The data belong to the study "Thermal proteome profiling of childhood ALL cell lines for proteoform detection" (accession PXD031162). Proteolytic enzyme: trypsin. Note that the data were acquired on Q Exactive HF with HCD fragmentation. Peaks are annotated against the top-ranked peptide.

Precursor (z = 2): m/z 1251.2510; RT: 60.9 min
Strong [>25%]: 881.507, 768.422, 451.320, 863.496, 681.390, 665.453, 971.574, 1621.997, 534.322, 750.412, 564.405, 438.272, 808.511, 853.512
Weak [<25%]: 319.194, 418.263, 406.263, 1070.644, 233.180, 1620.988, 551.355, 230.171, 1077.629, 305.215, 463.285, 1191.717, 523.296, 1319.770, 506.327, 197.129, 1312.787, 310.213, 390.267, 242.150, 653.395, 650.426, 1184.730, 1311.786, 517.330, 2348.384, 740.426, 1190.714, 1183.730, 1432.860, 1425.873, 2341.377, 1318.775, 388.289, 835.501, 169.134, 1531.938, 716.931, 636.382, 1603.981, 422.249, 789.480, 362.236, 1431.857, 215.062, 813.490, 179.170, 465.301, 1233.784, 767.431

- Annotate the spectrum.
  451.320 y(1) +K[TMTpro]; 564.405 y(2) +L; 665.453 y(3) +T; 808.511 y(4) +E[Methyl]; 971.574 y(5) +Y; 1070.644 y(6) +V; 1183.730 y(7) +I; 1311.786 y(8) +Q; 1620.988 y(11) +PVI; 406.263 b(1) +[TMTpro]-T; 463.285 b(2) +G; 534.322 b(3) +A; 681.390 b(4) +F; 768.422 b(5) +S; 881.507 b(6) +I; 1077.629 b(8) +PV; 1190.714 b(9) +I; 1318.775 b(10) +Q; 1431.857 b(11) +I; 750.412 b(5)-H2O; 863.496 b(6)-H2O; 506.327 a(3); 653.395 a(4); 740.426 a(5); 853.512 a(6); 169.134 internal PV-CO; 197.129 internal PV; 242.150 internal IQ; 310.213 internal IPV; 438.272 internal PVIQ; 551.355 internal PVIQI; 650.426 internal PVIQIV; 305.215 intact tag; 1184.730 y(7) 13C; 1191.717 b(9) 13C; 1312.787 y(8) 13C

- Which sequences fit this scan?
  [TMTpro]-TGAFSIPVIQIVYE[Methyl]TLK[TMTpro]
Match probability: 0.90